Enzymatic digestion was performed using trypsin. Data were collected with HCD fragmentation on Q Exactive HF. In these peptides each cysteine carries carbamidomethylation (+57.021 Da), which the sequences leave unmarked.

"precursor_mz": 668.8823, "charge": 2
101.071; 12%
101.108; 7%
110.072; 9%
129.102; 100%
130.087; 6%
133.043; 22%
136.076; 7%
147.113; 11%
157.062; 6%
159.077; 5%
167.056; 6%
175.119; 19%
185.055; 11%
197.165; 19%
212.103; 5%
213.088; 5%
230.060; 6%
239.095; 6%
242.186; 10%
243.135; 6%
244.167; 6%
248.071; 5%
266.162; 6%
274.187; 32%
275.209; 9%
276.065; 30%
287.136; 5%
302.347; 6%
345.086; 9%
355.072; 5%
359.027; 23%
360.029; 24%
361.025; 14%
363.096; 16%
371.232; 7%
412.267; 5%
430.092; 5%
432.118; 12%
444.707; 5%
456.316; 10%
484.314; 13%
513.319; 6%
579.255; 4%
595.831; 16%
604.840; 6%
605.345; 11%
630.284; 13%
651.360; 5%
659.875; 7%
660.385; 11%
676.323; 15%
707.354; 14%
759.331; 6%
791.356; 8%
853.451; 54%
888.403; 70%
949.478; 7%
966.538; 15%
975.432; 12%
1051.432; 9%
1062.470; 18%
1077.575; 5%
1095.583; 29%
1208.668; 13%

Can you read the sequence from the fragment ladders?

Charge 2+ and m/z 668.8823 put the neutral mass of the precursor at 1335.750 Da.

y series from the C-terminal end, starting value H2O + H+ (19.018):
y1 147.113: +128.095 = K
y2 275.209: +128.096 = K
y3 412.267: +137.058 = H
y4 513.319: +101.052 = T
y? 853.451: +340.132 = an unresolved gap
y? 966.538: +113.087 = L/I
y? 1095.583: +129.045 = E
y? 1208.668: +113.085 = L/I
Difference between MH+ and the last y ion: 128.09 = K

Take a proton (1.007) as the start and read the b series from the N-terminus:
b2 242.186: +241.179 = a gap (could be K + L/I, in either order)
b3 371.232: +129.046 = E
b4 484.314: +113.082 = L/I

Sequence with mass gaps: KLEL<340.132>THKK. Mass does not tell L from I, so L stands for either.

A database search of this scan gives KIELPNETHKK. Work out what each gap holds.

PNE accounts for the 340.132 gap (calc. 340.138).
The peptide's calculated mass is 1335.751 Da.

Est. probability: 99%
Fragment assignments:
a1+ 101.108
immonium H 110.072
y1-H2O+ 129.102
y1-NH3+ 130.087
y1+ 147.113
b2+ 242.186
y2+ 275.209
b3+ 371.232
y3+ 412.267
a4+ 456.316
b4+ 484.314
y4+ 513.319
internal PNETH 579.255
b10++ 595.831
y10++ 604.840
precursor-H2O++ 659.875
internal PNETHK 707.354
y7+ 853.451
y8+ 966.538
y9-H2O+ 1077.575
y9+ 1095.583
y10+ 1208.668
Probable co-eluting peptide: CDSSPDSAEDVR (2+), giving y1+ 175.119, y2+ 274.187, b2+ 276.065, b3+ 363.096, y6+ 676.323, y7+ 791.356, y8+ 888.403, y10+ 1062.470